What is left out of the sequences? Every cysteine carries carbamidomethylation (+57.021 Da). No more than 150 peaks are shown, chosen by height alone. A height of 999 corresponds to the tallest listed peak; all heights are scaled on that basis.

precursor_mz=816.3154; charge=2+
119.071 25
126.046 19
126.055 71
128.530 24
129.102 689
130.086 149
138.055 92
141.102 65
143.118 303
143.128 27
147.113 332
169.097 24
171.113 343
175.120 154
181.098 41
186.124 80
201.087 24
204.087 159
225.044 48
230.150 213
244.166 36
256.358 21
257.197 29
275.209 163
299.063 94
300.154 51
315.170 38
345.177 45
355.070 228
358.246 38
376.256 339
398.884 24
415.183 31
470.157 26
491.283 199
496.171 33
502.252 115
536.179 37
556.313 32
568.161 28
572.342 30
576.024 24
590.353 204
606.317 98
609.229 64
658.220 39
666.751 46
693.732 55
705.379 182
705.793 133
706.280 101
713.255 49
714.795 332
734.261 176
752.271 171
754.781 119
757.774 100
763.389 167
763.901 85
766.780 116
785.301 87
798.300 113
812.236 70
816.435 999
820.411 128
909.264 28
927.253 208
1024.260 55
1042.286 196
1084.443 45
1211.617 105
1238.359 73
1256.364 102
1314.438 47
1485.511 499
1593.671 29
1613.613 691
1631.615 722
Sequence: VAEDDEDDDVDTKK + a calcium ion in place of two protons (+37.947 Da) (site open)
Estimated probability: 0.90
Measured neutral mass: 1630.616 Da
Identified fragments: 129.102 (y(1)-H2O), 130.086 (y(1)-NH3), 143.118 (a(2)), 147.113 (y(1)), 171.113 (b(2)), 201.087 (internal-AE), 230.150 (internal-TK), 257.197 (y(2)-H2O), 275.209 (y(2)), 300.154 (b(3)), 345.177 (internal-DTK), 358.246 (y(3)-H2O), 376.256 (y(3)), 415.183 (b(4)), 491.283 (y(4)), 568.161 (b(5)), 572.342 (y(5)-H2O), 590.353 (y(5)), 609.229 (y(10)^2+), 658.220 (y(11)-NH3^2+), 666.751 (y(11)^2+), 705.379 (y(6)), 734.261 (b(13)-H2O^2+), 757.774 (y(13)-H2O^2+), 766.780 (y(13)^2+), 812.236 (b(7)), 820.411 (y(7)), 927.253 (b(8)), 1024.260 (b(9)-H2O), 1042.286 (b(9)), 1238.359 (b(11)-H2O), 1256.364 (b(11)), 1485.511 (b(13))

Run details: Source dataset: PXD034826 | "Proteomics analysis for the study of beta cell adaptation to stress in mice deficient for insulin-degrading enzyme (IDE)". Taxon: Mus musculus. The sample: strain: NOD; material: pancreatic islets. Digestion enzyme: trypsin. Tandem mass spectra were obtained on timsTOF. Fragments with a clear isotope pattern were recalculated as singly charged ions.